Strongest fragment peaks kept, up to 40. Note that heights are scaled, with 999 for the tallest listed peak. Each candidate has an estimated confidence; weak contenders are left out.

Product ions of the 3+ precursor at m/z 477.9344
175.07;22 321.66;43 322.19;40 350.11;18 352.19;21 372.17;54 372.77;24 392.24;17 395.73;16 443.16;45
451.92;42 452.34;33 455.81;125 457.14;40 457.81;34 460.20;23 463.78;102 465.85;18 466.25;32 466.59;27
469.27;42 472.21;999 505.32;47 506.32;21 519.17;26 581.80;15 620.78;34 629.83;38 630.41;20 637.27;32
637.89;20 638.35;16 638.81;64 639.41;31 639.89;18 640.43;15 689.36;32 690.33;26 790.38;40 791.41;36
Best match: [+304.2071]-SLHTGLTQDR
Probability correct: 99%
Next best: none close
Calculated mass: 1430.7802 Da
Error: +0.8 ppm
Matched intensity: 56%
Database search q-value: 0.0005
From protein: Ricin B lectin domain-containing protein (KY5_5169, A0A291QF93)
Protein positions: 435-444
Taxon: Streptomyces formicae
Neutral mass: 1430.781 Da
Residues the ladder does not order: G5-L6, T7-D9
What each peak is:
175.07;22 [y1] 321.66;43 [?] 322.19;40 [?] 350.11;18 [?] 352.19;21 [?] 372.17;54 [?] 372.77;24 [?] 392.24;17 [b1] 395.73;16 [?] 443.16;45 [?]
451.92;42 [?] 452.34;33 [?] 455.81;125 [?] 457.14;40 [?] 457.81;34 [?] 460.20;23 [?] 463.78;102 [y8²⁺] 465.85;18 [?] 466.25;32 [?] 466.59;27 [?]
469.27;42 [?] 472.21;999 [parent-H2O³⁺] 505.32;47 [b2] 506.32;21 [b2+i] 519.17;26 [y4] 581.80;15 [?] 620.78;34 [?] 629.83;38 [?] 630.41;20 [?] 637.27;32 [?]
637.89;20 [?] 638.35;16 [?] 638.81;64 [?] 639.41;31 [?] 639.89;18 [?] 640.43;15 [?] 689.36;32 [y6] 690.33;26 [?] 790.38;40 [y7] 791.41;36 [?]

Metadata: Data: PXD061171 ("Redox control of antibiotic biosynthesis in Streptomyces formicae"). The analysed material came from Streptomyces formicae. The sample: material: whole-cell biomass; medium: SFM agar; time: 5 days growth. The digesting enzyme was trypsin. The measurements used Orbitrap Eclipse as the mass spectrometer and CID for fragmentation. Fragment masses are of low resolution, good to about 0.5 m/z.